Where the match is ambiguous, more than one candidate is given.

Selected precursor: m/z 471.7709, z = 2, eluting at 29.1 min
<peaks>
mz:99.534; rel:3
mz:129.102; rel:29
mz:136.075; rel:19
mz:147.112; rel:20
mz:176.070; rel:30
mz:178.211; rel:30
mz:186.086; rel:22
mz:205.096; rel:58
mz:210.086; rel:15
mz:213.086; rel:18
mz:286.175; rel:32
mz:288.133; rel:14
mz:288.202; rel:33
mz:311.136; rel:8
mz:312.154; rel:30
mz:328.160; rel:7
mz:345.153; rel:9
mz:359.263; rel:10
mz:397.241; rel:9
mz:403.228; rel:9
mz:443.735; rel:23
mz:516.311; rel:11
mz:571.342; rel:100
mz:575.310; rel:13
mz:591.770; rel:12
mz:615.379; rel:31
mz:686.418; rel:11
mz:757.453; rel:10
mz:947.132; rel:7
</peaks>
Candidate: ANAAVIDLR
Match confidence: 99%
Mods: none
Molecular formula: C40H71N13O13
Theoretical neutral mass: 941.5294 Da
Mass error: -2.3 ppm
Explained intensity: 23%
Cleavages seen: 6 of 8
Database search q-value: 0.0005
Order taken from the database: A1-N2, L8-R9
Matched peaks:
186.09	b2
288.20	y2
311.14	b4-NH3
328.16	b4
403.23	y3
516.31	y4
615.38	y5
686.42	y6
757.45	y7

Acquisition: The peptides come from proteins digested with trypsin. The measurements used Orbitrap Fusion Lumos as the mass spectrometer and HCD for fragmentation.